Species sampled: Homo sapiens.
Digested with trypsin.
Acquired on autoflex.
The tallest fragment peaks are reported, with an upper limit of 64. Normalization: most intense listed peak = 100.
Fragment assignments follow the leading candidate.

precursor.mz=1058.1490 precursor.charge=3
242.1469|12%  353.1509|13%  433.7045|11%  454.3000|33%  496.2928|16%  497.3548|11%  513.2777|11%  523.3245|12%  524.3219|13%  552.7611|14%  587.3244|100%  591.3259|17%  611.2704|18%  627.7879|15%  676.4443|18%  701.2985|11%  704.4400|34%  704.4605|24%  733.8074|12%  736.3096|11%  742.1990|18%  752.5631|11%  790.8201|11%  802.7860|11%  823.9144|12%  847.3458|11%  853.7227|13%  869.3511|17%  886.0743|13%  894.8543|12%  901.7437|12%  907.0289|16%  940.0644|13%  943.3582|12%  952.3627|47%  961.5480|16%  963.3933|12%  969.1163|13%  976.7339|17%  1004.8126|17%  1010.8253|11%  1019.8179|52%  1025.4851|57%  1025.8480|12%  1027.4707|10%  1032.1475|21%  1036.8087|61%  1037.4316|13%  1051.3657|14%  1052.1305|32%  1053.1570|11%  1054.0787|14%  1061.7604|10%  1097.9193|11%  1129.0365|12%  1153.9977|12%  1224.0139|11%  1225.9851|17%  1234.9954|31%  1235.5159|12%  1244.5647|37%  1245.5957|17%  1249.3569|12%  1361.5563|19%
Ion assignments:
b(5): 454.3000
y(5)-64: 523.3245
y(9)(2+): 552.7611
y(5): 587.3244
b(7): 704.4400
y(6)-18: 736.3096
y(13)(2+): 790.8201
y(14)(2+): 847.3458
b(10): 961.5480
parent-98(3+): 1025.4851
parent-64(3+): 1036.8087
parent-18(3+): 1052.1305
y(18)-17(2+): 1097.9193
y(21)-18(2+): 1225.9851
y(21)(2+): 1234.9954
b(23)-98(2+): 1244.5647
First choice: LGLAVIHGEAQC(+57.02)TELDMDDGRHS(+79.97)PPM(+15.99)VK (90%)
Modifications: carbamidomethylation on C12, phosphorylation on S23 and oxidation on M26
Monoisotopic mass: 3171.4189 Da
Precursor mass error: +2.0 ppm
Matched intensity: 40%
Bond coverage: 7 of 27
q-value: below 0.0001
Protein match: Phosphoribosyl pyrophosphate synthase-associated protein 1 (PRPSAP1, Q14558)
Location: 193-220
Taxon: Homo sapiens
Neutral mass: 3171.425 Da
Order not fixed by the main ion series: L1-V5, I6-H7, G8-A10, Q11-E14, D16-D19, G20-S23, P24-K28